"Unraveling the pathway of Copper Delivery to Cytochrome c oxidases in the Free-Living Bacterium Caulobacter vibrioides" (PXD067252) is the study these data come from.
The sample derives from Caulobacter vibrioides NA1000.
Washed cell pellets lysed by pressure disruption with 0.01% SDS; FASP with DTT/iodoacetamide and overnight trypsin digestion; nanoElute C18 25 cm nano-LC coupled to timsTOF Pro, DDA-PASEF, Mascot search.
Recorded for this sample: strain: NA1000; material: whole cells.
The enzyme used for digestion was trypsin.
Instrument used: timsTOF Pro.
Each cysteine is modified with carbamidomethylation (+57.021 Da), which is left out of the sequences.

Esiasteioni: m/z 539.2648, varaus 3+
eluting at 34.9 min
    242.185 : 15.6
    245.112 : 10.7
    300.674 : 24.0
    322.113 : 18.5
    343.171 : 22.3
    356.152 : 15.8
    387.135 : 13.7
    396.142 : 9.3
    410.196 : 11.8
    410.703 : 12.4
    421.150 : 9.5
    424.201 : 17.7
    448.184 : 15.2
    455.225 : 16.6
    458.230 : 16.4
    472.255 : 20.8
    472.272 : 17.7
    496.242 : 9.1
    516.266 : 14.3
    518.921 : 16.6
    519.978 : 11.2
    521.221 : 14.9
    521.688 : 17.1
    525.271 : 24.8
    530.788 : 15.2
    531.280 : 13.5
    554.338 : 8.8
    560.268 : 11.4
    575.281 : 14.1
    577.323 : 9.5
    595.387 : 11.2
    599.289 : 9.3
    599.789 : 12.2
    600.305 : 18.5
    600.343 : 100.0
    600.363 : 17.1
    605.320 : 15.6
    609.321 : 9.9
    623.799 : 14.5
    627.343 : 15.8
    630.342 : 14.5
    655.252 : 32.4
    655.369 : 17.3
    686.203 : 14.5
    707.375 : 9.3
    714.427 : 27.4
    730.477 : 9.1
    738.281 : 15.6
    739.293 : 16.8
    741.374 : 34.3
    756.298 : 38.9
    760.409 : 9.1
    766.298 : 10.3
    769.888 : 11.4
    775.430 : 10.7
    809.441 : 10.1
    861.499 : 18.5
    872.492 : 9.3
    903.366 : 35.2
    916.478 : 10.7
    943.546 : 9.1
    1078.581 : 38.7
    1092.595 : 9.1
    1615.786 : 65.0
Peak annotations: {"472.255": "y4", "600.343": "y5 +K", "300.674": "y5++", "655.252": "b5", "756.298": "b6 +T", "903.366": "b7 +F", "455.225": "y4-NH3", "943.546": "y8-H2O", "472.272": "y8-H2O++", "322.113": "b3-H2O", "738.281": "b6-H2O", "599.289": "b10-H2O++", "599.789": "b10-NH3++", "1615.786": "precursor"}
Rank 1: HDSWETFLKAPER (confidence 0.90)
Mods: none | Elemental formula: C73H106N20O22 | Calculated monoisotopic mass: 1614.7791 Da | Error: -4.0 ppm | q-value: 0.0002 | Precursor neutral mass: 1614.773 Da | Order not shown by the fragments: H1-E5, A10-R13